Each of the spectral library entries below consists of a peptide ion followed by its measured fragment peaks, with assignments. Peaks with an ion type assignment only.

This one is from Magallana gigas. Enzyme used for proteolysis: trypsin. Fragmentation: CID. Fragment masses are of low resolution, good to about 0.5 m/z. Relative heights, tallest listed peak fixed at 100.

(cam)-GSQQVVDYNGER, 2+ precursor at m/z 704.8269
[361.27, 9.23] (y3)
[440.32, 2.46] (b4-H2O)
[458.25, 19.43] (b4)
[459.22, 3.50] (b4 iso1)
[475.25, 22.12] (y4)
[529.41, 2.97] (a5)
[539.32, 7.35] (b5-H2O)
[540.28, 12.12] (b5-NH3)
[541.24, 2.75] (b5-NH3 iso1)
[557.27, 70.65] (b5)
[558.32, 14.89] (b5 iso1)
[604.48, 23.35] (y10++)
[638.33, 30.18] (y5)
[656.39, 35.11] (b6)
[657.35, 8.70] (b6 iso1)
[696.07, 51.56] (precursor-H2O++)
[736.36, 4.16] (y6-NH3)
[753.34, 84.08] (y6)
[771.38, 13.54] (b7)
[772.44, 4.71] (b7 iso1)
[852.43, 100.00] (y7)
[853.44, 42.85] (y7 iso1)
[916.50, 3.31] (b8-H2O)
[934.41, 11.49] (b8)
[935.41, 4.55] (b8 iso1)
[951.44, 31.23] (y8)
[952.48, 11.94] (y8 iso1)
[1048.40, 4.23] (b9)
[1049.56, 2.28] (b9 iso1)
[1079.50, 16.03] (y9)
[1080.49, 10.24] (y9 iso1)
[1207.58, 3.56] (y10)
[1208.51, 2.46] (y10 iso1)
Assignment confidence: good

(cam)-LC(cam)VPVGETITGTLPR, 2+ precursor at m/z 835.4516
[272.24, 2.89] (y2)
[331.18, 9.39] (b2)
[385.27, 5.46] (y3)
[430.19, 21.34] (b3)
[431.23, 4.38] (b3 iso1)
[543.17, 7.53] (y5)
[544.25, 3.31] (y5 iso1)
[644.38, 11.18] (y6)
[645.43, 3.88] (y6 iso1)
[670.53, 13.02] (y13++)
[757.47, 4.46] (y7)
[812.53, 6.14] (b7)
[813.51, 3.97] (b7 iso1)
[826.56, 10.35] (precursor-H2O++)
[858.49, 9.61] (y8)
[859.59, 4.71] (y8 iso1)
[913.51, 2.74] (b8)
[987.47, 2.71] (y9)
[1008.48, 4.64] (b9-H2O)
[1009.48, 3.16] (b9-H2O iso1)
[1044.47, 14.64] (y10)
[1045.55, 7.36] (y10 iso1)
[1127.59, 3.95] (b10)
[1128.55, 2.92] (b10 iso1)
[1166.71, 2.83] (b11-H2O)
[1222.60, 4.46] (y12-H2O)
[1240.66, 100.00] (y12)
[1241.65, 66.26] (y12 iso1)
[1267.55, 2.36] (b12-H2O)
[1285.63, 3.74] (b12)
[1339.70, 12.96] (y13)
[1340.68, 9.18] (y13 iso1)
[1380.70, 4.49] (b13-H2O)
Assignment confidence: good